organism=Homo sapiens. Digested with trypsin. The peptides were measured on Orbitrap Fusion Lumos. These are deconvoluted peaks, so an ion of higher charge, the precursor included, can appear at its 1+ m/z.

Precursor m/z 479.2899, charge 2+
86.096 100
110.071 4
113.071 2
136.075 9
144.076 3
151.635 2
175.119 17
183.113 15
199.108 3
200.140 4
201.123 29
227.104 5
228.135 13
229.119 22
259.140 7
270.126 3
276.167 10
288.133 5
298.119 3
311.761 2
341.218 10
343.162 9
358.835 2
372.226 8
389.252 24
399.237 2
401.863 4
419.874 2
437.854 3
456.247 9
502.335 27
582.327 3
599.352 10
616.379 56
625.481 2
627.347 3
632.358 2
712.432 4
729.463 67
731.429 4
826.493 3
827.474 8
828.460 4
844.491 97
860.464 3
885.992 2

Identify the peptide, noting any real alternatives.
#1 IDLNLLTR (0.99)

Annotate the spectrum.
imm L/I 86.096, y7 844.491, y6 729.463, y5 616.379, a2 201.123, y4 502.335, y3 389.252, b2 229.119, y1 175.119, internal-LN 228.135, internal-LNL 341.218, y5-NH3 599.352, y2 276.167, internal-DLN 343.162, b4 456.247, y3-NH3 372.226, y2-NH3 259.140, internal-LN-CO 200.140, y6-NH3 712.432

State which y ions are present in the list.
y1, y2, y3, y4, y5, y6 and y7.

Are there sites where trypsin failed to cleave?
The peptide contains none.